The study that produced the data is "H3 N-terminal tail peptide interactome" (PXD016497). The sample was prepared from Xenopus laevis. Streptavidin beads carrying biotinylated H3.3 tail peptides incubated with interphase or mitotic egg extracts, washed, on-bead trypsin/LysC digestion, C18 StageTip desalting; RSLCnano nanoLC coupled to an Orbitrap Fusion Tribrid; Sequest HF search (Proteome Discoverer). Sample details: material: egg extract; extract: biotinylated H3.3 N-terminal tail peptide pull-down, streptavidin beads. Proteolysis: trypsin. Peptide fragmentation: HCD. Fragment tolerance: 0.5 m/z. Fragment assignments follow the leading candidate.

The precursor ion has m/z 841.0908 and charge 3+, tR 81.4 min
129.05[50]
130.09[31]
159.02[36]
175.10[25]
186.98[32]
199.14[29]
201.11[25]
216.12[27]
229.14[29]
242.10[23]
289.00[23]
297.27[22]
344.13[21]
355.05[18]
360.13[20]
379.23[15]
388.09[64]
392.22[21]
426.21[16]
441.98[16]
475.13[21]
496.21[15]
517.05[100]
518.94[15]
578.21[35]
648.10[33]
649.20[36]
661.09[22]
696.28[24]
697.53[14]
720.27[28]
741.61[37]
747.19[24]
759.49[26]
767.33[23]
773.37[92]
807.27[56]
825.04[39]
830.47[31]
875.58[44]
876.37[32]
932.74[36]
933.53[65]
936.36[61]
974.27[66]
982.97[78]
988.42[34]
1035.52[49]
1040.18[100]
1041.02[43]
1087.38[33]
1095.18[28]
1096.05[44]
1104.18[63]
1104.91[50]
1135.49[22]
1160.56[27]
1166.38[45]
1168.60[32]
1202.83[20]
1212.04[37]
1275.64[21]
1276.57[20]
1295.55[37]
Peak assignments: 388.09 = y3, 825.04 = y15++, 875.58 = y16++, 932.74 = y17++, 982.97 = y18++, 1040.18 = y19++, 1104.18 = y20++, 1212.04 = y22++, 186.98 = b2, 129.05 = y1-H2O, 759.49 = y14-H2O++, 1095.18 = y20-H2O++, 1202.83 = y22-H2O++, 297.27 = b3-H2O, 426.21 = b4-NH3, 159.02 = a2, 475.13 = y4 or y13+++
First choice: VSQQDVDTLLREGANSFGESLQK
Posterior probability: 99%
Other possibilities: none found
Molecular formula: C106H173N31O40 | Calculated monoisotopic mass: 2520.2456 Da | Precursor error: +2.0 ppm | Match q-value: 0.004 | Stretches of unproven order: L9-S20, L21-K23